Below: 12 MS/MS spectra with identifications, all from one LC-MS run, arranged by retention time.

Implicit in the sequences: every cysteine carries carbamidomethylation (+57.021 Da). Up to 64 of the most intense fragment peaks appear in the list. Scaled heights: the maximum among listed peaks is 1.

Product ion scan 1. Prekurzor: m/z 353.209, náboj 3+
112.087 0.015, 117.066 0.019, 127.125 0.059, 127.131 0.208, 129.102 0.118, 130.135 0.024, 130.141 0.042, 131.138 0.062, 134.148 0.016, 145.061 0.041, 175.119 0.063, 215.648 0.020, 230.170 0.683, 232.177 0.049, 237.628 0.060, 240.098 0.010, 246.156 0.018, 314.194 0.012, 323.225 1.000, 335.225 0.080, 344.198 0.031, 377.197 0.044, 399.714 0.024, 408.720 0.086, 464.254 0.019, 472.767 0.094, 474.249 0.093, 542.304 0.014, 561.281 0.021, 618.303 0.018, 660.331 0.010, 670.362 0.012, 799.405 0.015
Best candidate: LKEQEVRR, 90%
Explained intensity: 13%
Cleavages seen: 5 of 7
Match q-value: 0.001
Protein match: NADH dehydrogenase [ubiquinone] 1 beta subcomplex subunit 5, mitochondrial (Ndufb5, Q9CQH3)
Protein positions: 151-158
Species: Mus musculus
Marked peaks:
| m/z | ion |
|---|---|
| 112.087 | immonium R-NH3 |
| 175.119 | y1 |
| 215.648 | y3 2+ |
| 314.194 | y2-NH3 |
| 344.198 | y5 2+ |
| 399.714 | y6-H2O 2+ |
| 408.720 | y6 2+ |
| 464.254 | y7-NH3 2+ |
| 472.767 | y7 2+ |
| 542.304 | y4-NH3 |
| 670.362 | y5-NH3 |
| 799.405 | y6-NH3 |

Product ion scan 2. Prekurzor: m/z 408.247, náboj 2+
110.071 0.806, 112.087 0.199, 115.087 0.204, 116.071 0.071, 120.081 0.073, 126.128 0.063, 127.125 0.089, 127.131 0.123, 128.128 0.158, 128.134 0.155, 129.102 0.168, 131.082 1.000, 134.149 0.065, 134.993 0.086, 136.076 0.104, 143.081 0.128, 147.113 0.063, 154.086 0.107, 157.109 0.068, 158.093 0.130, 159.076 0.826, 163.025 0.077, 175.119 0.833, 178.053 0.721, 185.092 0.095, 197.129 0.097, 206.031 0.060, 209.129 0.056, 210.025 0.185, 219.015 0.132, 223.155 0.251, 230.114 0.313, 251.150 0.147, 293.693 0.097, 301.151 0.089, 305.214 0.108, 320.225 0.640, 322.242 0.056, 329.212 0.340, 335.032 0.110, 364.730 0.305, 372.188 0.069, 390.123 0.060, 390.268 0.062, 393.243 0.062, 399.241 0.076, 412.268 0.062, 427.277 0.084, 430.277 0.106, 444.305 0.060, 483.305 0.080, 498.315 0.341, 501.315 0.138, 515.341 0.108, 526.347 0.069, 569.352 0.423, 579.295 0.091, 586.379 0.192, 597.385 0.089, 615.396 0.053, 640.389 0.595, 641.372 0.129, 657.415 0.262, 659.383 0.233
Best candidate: SAAAALRR, 99%
Explained intensity: 54%
Cleavages seen: 6 of 7
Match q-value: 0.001
Protein match: Adenylyltransferase and sulfurtransferase MOCS3 (Mocs3, A2BDX3)
Protein positions: 140-147
Species: Mus musculus
Marked peaks:
| m/z | ion |
|---|---|
| 112.087 | immonium R-NH3 |
| 115.087 | internal-AA-CO |
| 131.082 | a2 |
| 143.081 | internal-AA |
| 157.109 | y1-H2O |
| 158.093 | y1-NH3 |
| 159.076 | b2 |
| 175.119 | y1 |
| 230.114 | b3 |
| 293.693 | y5 2+ |
| 301.151 | b4 |
| 329.212 | y6 2+ |
| 364.730 | y7 2+ |
| 372.188 | b5 |
| 399.241 | prec-H2O 2+ |
| 412.268 | internal-AALR |
| 427.277 | y3-NH3 |
| 444.305 | y3 |
| 498.315 | y4-NH3 |
| 515.341 | y4 |
| 569.352 | y5-NH3 |
| 586.379 | y5 |
| 640.389 | y6-NH3 |
| 641.372 | b7 |
| 657.415 | y6 |

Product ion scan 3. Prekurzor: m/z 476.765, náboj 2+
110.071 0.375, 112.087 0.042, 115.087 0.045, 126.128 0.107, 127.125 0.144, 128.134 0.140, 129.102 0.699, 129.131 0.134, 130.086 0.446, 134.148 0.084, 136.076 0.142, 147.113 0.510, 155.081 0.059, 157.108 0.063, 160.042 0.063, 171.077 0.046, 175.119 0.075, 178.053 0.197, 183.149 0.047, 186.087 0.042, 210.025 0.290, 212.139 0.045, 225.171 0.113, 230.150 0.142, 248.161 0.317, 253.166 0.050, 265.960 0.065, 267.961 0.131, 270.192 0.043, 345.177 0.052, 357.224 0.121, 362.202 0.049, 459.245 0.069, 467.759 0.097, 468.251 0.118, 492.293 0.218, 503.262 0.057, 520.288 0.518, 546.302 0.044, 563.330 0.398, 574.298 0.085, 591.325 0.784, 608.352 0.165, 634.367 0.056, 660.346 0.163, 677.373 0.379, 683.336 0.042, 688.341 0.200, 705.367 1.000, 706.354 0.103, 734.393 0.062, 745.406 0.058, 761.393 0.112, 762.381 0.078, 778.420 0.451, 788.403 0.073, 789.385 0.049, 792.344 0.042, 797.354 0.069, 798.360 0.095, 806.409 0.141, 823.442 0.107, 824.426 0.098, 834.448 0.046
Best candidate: RISYANTK, 99%
Explained intensity: 67%
Cleavages seen: 6 of 7
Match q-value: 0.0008
Protein match: Large ribosomal subunit protein uL4m (Mrpl4, Q9DCU6)
Protein positions: 108-115
Species: Mus musculus
Marked peaks:
| m/z | ion |
|---|---|
| 112.087 | immonium R-NH3 |
| 129.102 | y1-H2O |
| 130.086 | y1-NH3 |
| 136.076 | immonium Y |
| 147.113 | y1 |
| 186.087 | internal-AN |
| 230.150 | y2-H2O |
| 248.161 | y2 |
| 253.166 | b2-NH3 |
| 270.192 | b2 |
| 345.177 | y3-NH3 |
| 357.224 | b3 |
| 362.202 | y3 |
| 467.759 | prec-H2O 2+ |
| 468.251 | prec-NH3 2+ |
| 492.293 | a4 |
| 503.262 | b4-NH3 |
| 520.288 | b4 |
| 563.330 | a5 |
| 574.298 | b5-NH3 |
| 591.325 | b5 |
| 677.373 | a6 |
| 683.336 | y6 |
| 688.341 | b6-NH3 |
| 705.367 | b6 |
| 778.420 | a7 |
| 788.403 | b7-H2O |
| 789.385 | b7-NH3 |
| 806.409 | b7 |

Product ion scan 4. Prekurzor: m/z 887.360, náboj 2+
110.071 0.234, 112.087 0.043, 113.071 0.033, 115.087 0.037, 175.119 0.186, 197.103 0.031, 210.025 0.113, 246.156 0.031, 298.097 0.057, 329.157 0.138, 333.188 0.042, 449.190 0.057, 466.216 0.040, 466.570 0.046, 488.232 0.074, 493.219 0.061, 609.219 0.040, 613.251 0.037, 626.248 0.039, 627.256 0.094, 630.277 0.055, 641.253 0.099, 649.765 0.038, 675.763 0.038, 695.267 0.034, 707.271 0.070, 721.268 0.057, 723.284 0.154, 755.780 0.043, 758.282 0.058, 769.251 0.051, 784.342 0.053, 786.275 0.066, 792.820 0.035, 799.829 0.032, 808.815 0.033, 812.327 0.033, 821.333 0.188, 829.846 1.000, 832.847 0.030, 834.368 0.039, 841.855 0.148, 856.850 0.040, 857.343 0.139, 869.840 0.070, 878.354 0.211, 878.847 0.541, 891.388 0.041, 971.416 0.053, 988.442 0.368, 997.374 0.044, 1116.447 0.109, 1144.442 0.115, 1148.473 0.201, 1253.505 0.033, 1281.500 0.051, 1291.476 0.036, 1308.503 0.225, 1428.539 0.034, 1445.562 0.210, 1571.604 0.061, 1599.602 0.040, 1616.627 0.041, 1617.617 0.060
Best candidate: DGRHCCPGGFHCSAR, 99%
Explained intensity: 80%
Cleavages seen: 13 of 14
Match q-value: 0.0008
Protein match: Progranulin (Grn, P28798)
Protein positions: 550-564
Species: Mus musculus
Marked peaks:
| m/z | ion |
|---|---|
| 110.071 | immonium H |
| 112.087 | immonium R-NH3 |
| 175.119 | y1 |
| 246.156 | y2 |
| 298.097 | internal-HC |
| 329.157 | b3 |
| 333.188 | y3 |
| 449.190 | b4-NH3 |
| 466.216 | b4 |
| 493.219 | y4 |
| 609.219 | b5-NH3 |
| 613.251 | y5-NH3 |
| 626.248 | b5 |
| 630.277 | y5 |
| 641.253 | b11 2+ |
| 721.268 | b12 2+ |
| 723.284 | y12 2+ |
| 755.780 | b13-H2O 2+ |
| 758.282 | a6 |
| 769.251 | b6-NH3 |
| 786.275 | b6 |
| 792.820 | y13-NH3 2+ |
| 821.333 | y14-NH3 2+ |
| 829.846 | y14 2+ |
| 834.368 | y7 |
| 878.354 | prec-H2O 2+ |
| 878.847 | prec-NH3 2+ |
| 891.388 | y8 |
| 971.416 | y9-NH3 |
| 988.442 | y9 |
| 997.374 | b9 |
| 1116.447 | a10 |
| 1144.442 | b10 |
| 1148.473 | y10 |
| 1253.505 | a11 |
| 1281.500 | b11 |
| 1291.476 | y11-NH3 |
| 1308.503 | y11 |
| 1428.539 | y12-NH3 |
| 1445.562 | y12 |
| 1571.604 | a14 |
| 1599.602 | b14 |

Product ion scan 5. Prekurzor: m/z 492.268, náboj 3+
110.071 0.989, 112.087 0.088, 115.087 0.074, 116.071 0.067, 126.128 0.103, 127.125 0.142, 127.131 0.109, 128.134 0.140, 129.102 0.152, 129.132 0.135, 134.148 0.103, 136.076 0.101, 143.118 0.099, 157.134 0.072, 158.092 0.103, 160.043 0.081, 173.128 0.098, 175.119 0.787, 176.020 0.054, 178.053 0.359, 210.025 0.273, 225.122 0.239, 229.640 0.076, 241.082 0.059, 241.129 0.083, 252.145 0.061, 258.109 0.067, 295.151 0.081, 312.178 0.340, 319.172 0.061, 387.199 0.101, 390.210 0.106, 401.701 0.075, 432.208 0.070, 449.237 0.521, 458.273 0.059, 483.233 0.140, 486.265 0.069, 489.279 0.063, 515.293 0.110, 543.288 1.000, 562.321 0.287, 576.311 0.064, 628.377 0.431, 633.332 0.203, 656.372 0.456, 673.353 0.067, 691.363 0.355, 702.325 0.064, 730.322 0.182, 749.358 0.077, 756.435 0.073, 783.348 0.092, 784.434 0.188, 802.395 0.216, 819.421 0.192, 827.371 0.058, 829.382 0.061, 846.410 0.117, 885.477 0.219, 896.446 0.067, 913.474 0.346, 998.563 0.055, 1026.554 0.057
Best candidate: TREVGIQEIHHR, 99%
Explained intensity: 68%
Cleavages seen: 9 of 11
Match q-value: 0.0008
Protein match: Elongator complex protein 3 (Elp3, Q9CZX0)
Protein positions: 403-414
Species: Mus musculus
Marked peaks:
| m/z | ion |
|---|---|
| 110.071 | immonium H |
| 112.087 | immonium R-NH3 |
| 158.092 | y1-NH3 |
| 175.119 | y1 |
| 225.122 | y3 2+ |
| 241.129 | b2-NH3 |
| 258.109 | internal-QE |
| 295.151 | y2-NH3 |
| 312.178 | y2 |
| 387.199 | b3 |
| 401.701 | y6-NH3 2+ |
| 432.208 | y3-NH3 |
| 449.237 | y3 |
| 458.273 | a4 |
| 486.265 | b4 |
| 515.293 | a5 |
| 543.288 | b5 |
| 562.321 | y4 |
| 628.377 | a6 |
| 656.372 | b6 |
| 673.353 | y5-H2O |
| 691.363 | y5 |
| 756.435 | a7 |
| 784.434 | b7 |
| 802.395 | y6-NH3 |
| 819.421 | y6 |
| 885.477 | a8 |
| 896.446 | b8-NH3 |
| 913.474 | b8 |
| 998.563 | a9 |
| 1026.554 | b9 |

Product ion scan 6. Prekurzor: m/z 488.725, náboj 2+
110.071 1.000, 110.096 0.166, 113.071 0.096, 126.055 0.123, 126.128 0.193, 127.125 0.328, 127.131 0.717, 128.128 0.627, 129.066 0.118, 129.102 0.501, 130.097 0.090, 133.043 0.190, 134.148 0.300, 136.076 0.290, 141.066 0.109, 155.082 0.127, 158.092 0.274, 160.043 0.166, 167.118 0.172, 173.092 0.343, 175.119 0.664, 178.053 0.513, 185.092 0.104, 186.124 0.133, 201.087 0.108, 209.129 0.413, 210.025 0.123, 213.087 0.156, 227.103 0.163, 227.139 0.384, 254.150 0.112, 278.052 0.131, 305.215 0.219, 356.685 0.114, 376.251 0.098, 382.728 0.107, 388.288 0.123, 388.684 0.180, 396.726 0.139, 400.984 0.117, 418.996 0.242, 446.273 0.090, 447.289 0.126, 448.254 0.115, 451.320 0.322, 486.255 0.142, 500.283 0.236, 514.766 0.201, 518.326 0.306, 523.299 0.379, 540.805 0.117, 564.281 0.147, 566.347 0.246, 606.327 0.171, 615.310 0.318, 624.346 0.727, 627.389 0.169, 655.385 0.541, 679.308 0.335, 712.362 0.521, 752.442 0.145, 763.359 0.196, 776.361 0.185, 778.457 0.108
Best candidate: AEPDIM(ox)ER, 90%
Explained intensity: 21%
Cleavages seen: 4 of 7
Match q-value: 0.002
Protein match: Peroxisomal sarcosine oxidase (Pipox, Q9D826)
Protein positions: 311-318
Species: Mus musculus
Marked peaks:
| m/z | ion |
|---|---|
| 158.092 | y1-NH3 |
| 173.092 | a2 |
| 175.119 | y1 |
| 201.087 | b2 |
| 356.685 | y6-CH4SO 2+ |
| 388.684 | y6 2+ |
| 500.283 | y4-CH4SO |
| 564.281 | y4 |
| 615.310 | y5-CH4SO |
| 679.308 | y5 |
| 712.362 | y6-CH4SO |
| 776.361 | y6 |

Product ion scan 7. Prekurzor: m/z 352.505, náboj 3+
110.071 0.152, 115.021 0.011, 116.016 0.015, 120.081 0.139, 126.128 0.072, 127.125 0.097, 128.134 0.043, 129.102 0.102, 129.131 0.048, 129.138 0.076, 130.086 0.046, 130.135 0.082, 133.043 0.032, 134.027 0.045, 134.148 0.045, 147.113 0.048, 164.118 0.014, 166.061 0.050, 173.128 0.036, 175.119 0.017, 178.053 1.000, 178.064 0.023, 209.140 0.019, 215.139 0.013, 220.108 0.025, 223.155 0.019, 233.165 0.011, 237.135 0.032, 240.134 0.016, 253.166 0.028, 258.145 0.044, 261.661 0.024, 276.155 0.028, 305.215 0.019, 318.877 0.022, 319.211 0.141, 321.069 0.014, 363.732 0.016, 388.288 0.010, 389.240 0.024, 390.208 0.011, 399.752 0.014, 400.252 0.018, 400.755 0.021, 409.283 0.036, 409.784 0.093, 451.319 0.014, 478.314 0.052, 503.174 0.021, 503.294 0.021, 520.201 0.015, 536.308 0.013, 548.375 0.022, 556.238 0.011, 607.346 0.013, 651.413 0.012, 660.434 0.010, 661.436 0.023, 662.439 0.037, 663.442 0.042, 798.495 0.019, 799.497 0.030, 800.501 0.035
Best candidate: CCKAFLEK, 90%
Explained intensity: 16%
Cleavages seen: 6 of 7
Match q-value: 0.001
Protein match: Low molecular weight phosphotyrosine protein phosphatase (Acp1, Q9D358)
Protein positions: 149-156
Species: Mus musculus
Marked peaks:
| m/z | ion |
|---|---|
| 120.081 | immonium F |
| 129.102 | y1-H2O |
| 130.086 | y1-NH3 |
| 133.043 | a1 |
| 147.113 | y1 |
| 258.145 | y2-H2O |
| 276.155 | y2 |
| 321.069 | b2 |
| 389.240 | y3 |
| 503.174 | b4-NH3 |
| 520.201 | b4 |
| 536.308 | y4 |
| 607.346 | y5 |

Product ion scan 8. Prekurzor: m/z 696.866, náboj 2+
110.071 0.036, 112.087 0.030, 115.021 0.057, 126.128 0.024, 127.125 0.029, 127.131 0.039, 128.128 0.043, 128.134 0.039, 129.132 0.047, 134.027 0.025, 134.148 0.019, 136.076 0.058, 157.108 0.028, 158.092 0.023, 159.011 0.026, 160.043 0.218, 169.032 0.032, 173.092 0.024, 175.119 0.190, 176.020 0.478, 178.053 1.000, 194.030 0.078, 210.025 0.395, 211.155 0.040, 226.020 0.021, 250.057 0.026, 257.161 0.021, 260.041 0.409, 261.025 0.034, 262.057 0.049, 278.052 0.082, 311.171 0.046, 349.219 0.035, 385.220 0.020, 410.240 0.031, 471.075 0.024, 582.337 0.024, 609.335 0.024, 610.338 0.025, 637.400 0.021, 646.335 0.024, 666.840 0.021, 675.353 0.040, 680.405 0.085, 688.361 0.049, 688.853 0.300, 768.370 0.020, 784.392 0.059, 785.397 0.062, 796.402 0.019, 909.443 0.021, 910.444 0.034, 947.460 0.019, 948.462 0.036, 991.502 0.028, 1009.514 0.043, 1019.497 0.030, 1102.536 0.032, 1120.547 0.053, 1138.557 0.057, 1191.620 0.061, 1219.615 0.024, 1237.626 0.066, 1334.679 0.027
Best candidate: RVEVNGEYATVR, 90%
Explained intensity: 10%
Cleavages seen: 5 of 11
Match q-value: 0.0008
Protein match: Tubulin-specific chaperone E (Tbce, Q8CIV8)
Protein positions: 13-24
Species: Mus musculus
Marked peaks:
| m/z | ion |
|---|---|
| 112.087 | immonium R-NH3 |
| 136.076 | immonium Y |
| 157.108 | y1-H2O |
| 158.092 | y1-NH3 |
| 175.119 | y1 |
| 257.161 | y2-NH3 |
| 385.220 | b3 |
| 609.335 | y5 |
| 784.392 | b7 |
| 909.443 | y8 |
| 947.460 | b8 |

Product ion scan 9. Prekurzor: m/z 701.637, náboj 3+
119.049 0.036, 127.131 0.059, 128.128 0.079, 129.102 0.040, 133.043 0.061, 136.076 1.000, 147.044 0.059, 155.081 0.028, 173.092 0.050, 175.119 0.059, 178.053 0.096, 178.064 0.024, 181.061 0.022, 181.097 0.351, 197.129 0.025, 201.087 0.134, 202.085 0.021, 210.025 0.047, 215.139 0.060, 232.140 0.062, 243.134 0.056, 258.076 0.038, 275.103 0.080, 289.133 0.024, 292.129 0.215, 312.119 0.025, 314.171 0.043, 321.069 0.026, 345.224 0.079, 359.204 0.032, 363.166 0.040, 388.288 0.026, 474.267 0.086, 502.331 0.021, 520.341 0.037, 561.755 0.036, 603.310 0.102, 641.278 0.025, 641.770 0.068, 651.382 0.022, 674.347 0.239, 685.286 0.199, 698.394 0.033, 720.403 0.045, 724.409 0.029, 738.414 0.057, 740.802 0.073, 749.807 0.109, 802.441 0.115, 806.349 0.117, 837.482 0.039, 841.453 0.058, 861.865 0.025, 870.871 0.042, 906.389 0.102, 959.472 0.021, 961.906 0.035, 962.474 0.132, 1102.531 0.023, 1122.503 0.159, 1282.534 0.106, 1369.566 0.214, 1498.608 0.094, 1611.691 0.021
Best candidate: YQAELESCCCKAEELGR, 99%
Explained intensity: 74%
Cleavages seen: 15 of 16
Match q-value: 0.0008
Protein match: Mitochondrial potassium channel ATP-binding subunit (Abcb8, Q9CXJ4)
Protein positions: 339-355
Species: Mus musculus
Marked peaks:
| m/z | ion |
|---|---|
| 133.043 | immonium C(cam) |
| 136.076 | immonium Y |
| 173.092 | internal-AE-CO |
| 175.119 | y1 |
| 201.087 | internal-AE |
| 215.139 | internal-EL-CO |
| 232.140 | y2 |
| 243.134 | internal-EL |
| 275.103 | b2-NH3 |
| 289.133 | internal-CK |
| 292.129 | b2 |
| 314.171 | internal-AEL |
| 321.069 | internal-CC |
| 345.224 | y3 |
| 363.166 | b3 |
| 474.267 | y4 |
| 561.755 | y9 2+ |
| 603.310 | y5 |
| 641.770 | y10 2+ |
| 674.347 | y6 |
| 685.286 | y11 2+ |
| 740.802 | y12-H2O 2+ |
| 749.807 | y12 2+ |
| 802.441 | y7 |
| 806.349 | y13 2+ |
| 861.865 | y14-H2O 2+ |
| 870.871 | y14 2+ |
| 906.389 | y15 2+ |
| 961.906 | y16-NH3 2+ |
| 962.474 | y8 |
| 1122.503 | y9 |
| 1282.534 | y10 |
| 1369.566 | y11 |
| 1498.608 | y12 |
| 1611.691 | y13 |

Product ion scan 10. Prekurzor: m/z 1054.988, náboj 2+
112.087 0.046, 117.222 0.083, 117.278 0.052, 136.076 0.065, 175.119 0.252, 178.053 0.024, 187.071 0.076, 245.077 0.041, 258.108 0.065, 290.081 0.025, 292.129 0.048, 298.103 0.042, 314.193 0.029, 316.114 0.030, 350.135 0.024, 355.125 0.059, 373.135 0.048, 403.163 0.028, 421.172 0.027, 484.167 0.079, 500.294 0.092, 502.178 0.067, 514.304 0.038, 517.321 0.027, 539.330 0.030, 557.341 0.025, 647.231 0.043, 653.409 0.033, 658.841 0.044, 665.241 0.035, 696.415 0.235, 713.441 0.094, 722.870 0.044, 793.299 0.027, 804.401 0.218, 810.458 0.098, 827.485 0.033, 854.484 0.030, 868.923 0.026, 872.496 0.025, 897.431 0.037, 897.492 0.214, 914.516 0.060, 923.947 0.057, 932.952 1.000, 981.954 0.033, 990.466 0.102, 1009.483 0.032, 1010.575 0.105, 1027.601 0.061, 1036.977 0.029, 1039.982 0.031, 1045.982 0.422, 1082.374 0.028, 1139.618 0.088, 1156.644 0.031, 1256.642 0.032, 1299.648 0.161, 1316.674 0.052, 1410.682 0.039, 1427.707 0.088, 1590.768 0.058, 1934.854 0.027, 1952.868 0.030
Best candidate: EDAGEYQCEISNPVSVRR, 99%
Explained intensity: 91%
Cleavages seen: 14 of 17
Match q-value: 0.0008
Protein match: Cell adhesion molecule CEACAM1 (Ceacam1, P31809)
Protein positions: 387-404
Species: Mus musculus
Marked peaks:
| m/z | ion |
|---|---|
| 112.087 | immonium R-NH3 |
| 136.076 | immonium Y |
| 175.119 | y1 |
| 187.071 | internal-DA |
| 245.077 | b2 |
| 258.108 | internal-AGE |
| 290.081 | internal-CE |
| 292.129 | internal-YQ |
| 298.103 | b3-H2O |
| 314.193 | y2-NH3 |
| 316.114 | b3 |
| 350.135 | internal-GEY |
| 355.125 | b4-H2O |
| 373.135 | b4 |
| 403.163 | internal-CEI |
| 421.172 | internal-EYQ |
| 484.167 | b5-H2O |
| 500.294 | y4-NH3 |
| 502.178 | b5 |
| 514.304 | y9 2+ |
| 517.321 | y4 |
| 539.330 | internal-PVSVR |
| 647.231 | b6-H2O |
| 658.841 | y11 2+ |
| 665.241 | b6 |
| 696.415 | y6-NH3 |
| 713.441 | y6 |
| 722.870 | y12 2+ |
| 793.299 | b7 |
| 804.401 | y13 2+ |
| 810.458 | y7-NH3 |
| 827.485 | y7 |
| 868.923 | y14 2+ |
| 897.431 | y15 2+ |
| 897.492 | y8-NH3 |
| 914.516 | y8 |
| 923.947 | y16-H2O 2+ |
| 932.952 | y16 2+ |
| 981.954 | y17-NH3 2+ |
| 990.466 | y17 2+ |
| 1010.575 | y9-NH3 |
| 1027.601 | y9 |
| 1045.982 | prec-H2O 2+ |
| 1082.374 | b9 |
| 1139.618 | y10-NH3 |
| 1156.644 | y10 |
| 1299.648 | y11-NH3 |
| 1316.674 | y11 |
| 1427.707 | y12-NH3 |
| 1590.768 | y13-NH3 |
| 1934.854 | b17 |

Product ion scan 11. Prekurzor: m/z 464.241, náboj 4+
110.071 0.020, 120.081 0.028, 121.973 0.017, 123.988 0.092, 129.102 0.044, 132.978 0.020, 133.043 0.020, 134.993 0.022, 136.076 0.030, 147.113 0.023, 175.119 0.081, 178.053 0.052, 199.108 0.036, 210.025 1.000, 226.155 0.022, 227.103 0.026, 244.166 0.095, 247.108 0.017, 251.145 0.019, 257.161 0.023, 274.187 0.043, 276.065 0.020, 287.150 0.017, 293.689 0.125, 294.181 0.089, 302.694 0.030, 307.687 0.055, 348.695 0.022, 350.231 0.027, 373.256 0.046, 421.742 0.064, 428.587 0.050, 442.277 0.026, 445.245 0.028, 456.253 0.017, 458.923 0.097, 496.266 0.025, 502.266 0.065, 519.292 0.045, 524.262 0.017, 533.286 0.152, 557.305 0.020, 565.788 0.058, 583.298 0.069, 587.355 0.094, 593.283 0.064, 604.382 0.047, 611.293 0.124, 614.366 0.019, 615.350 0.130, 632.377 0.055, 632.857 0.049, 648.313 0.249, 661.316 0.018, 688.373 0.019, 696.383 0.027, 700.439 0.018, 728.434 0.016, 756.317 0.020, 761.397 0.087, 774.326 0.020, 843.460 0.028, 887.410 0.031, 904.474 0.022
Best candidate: FRGYSIPECQKMLPK, 90%
Explained intensity: 16%
Cleavages seen: 6 of 14
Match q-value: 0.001
Protein match: Citrate synthase, mitochondrial (Cs, Q9CZU6)
Protein positions: 93-107
Species: Mus musculus
Marked peaks:
| m/z | ion |
|---|---|
| 120.081 | immonium F |
| 129.102 | y1-H2O |
| 133.043 | immonium C(cam) |
| 136.076 | immonium Y |
| 147.113 | y1 |
| 226.155 | y2-H2O |
| 244.166 | y2 |
| 287.150 | b2-NH3 |
| 496.266 | a4 |
| 524.262 | b4 |
| 565.788 | y9 2+ |
| 583.298 | a5 |
| 593.283 | b5-H2O |
| 611.293 | b5 |
| 904.474 | y7 |

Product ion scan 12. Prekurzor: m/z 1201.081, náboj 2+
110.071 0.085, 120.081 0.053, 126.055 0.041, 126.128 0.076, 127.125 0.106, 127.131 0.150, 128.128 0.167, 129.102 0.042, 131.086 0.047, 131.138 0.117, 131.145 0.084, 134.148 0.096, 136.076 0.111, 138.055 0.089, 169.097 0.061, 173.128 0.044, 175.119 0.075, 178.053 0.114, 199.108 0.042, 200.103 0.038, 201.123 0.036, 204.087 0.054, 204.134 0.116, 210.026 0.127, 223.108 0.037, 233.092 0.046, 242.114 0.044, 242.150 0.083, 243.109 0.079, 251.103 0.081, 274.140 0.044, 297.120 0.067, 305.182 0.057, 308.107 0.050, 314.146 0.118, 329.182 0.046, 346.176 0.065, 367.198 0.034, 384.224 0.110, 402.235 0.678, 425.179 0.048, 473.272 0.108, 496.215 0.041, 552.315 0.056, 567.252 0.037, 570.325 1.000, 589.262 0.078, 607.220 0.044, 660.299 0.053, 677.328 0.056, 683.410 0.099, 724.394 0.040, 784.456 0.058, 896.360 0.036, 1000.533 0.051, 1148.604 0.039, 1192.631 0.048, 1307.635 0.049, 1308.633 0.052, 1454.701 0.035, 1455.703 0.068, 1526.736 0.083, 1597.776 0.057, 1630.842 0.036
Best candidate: YSIQNAQAAFCFSETIPAPTGK, 99%
Explained intensity: 63%
Cleavages seen: 12 of 21
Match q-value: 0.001
Marked peaks:
| m/z | ion |
|---|---|
| 120.081 | immonium F |
| 129.102 | y1-H2O |
| 136.076 | immonium Y |
| 169.097 | internal-PA |
| 173.128 | internal-SI-CO |
| 199.108 | internal-PT |
| 200.103 | internal-AQ |
| 201.123 | internal-SI |
| 204.134 | y2 |
| 223.108 | a2 |
| 233.092 | b2-H2O |
| 242.150 | internal-IQ |
| 243.109 | internal-QN |
| 251.103 | b2 |
| 305.182 | y3 |
| 308.107 | internal-FC |
| 314.146 | internal-QNA |
| 329.182 | internal-SIQ |
| 346.176 | b3-H2O |
| 367.198 | internal-PAPT |
| 384.224 | y4-H2O |
| 402.235 | y4 |
| 473.272 | y5 |
| 552.315 | y6-H2O |
| 570.325 | y6 |
| 589.262 | b5-NH3 |
| 660.299 | b6-NH3 |
| 677.328 | b6 |
| 683.410 | y7 |
| 784.456 | y8 |
| 1000.533 | y10 |
| 1307.635 | y12 |
| 1308.633 | y12 isotope |
| 1454.701 | y13 |

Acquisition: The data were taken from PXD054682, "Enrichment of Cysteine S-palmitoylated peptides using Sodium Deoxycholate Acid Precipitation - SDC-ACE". Organisms in this study: Acyrthosiphon pisum and Mus musculus. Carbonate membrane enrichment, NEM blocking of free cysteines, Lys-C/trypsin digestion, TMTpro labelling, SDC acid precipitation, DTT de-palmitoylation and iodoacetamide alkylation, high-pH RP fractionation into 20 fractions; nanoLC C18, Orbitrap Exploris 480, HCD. Sample conditions: material: tissue membrane protein fraction (pooled TMT mix of six tissues); tmt channels: kidney, heart, brain, liver, brown adipose tissue, white adipose tissue (2 replicates each), tissue mixture; extract: SDC-ACE enriched de-palmitoylated peptides; method: TMTpro labelling, high pH RP fractionation, Orbitrap Exploris 480, HCD; fraction: high pH fraction 02. Cleavage enzyme: trypsin. Fragmentation method: HCD.